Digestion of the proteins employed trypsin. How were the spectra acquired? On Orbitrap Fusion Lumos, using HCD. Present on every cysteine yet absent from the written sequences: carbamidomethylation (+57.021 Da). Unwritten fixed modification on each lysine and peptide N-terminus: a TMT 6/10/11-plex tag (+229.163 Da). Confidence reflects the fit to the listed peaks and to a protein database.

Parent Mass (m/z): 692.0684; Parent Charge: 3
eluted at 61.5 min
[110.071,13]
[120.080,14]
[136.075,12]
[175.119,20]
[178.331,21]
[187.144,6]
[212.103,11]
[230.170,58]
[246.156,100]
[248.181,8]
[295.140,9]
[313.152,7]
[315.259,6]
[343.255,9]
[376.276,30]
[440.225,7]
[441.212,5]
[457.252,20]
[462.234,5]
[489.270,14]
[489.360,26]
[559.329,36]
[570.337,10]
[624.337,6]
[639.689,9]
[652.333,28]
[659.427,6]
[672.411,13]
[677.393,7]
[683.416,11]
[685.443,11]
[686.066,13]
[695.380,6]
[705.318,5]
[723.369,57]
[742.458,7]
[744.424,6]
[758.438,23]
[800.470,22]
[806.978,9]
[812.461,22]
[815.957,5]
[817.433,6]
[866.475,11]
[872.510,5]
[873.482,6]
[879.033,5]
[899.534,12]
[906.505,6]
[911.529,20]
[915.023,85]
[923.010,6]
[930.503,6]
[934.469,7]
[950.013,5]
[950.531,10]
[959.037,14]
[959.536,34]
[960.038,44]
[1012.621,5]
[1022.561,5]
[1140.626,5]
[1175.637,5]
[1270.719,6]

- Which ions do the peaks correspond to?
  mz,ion
175.119,y1
246.156,y2
462.234,y4
705.318,y6
758.438,y11 2+
815.957,y12 2+
866.475,y13 2+
343.255,b1
559.329,b3
672.411,b4
800.470,b5
899.534,b6
1012.621,b7
685.443,b8 2+
742.458,b9 2+
806.978,b10 2+
915.023,b12 2+
906.505,b12-NH3 2+
315.259,a1
686.066,precursor-H2O 3+
230.170,intact tag

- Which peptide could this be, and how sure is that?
  LTDLQVIKNETDAR - very strong

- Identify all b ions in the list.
  b1, b3, b4, b5, b6, b7, b8, b9, b10 and b12.

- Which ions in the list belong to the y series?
  y1, y2, y4, y6, y11, y12 and y13.

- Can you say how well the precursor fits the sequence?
  Expected m/z 692.0685; deviation -0.1 ppm.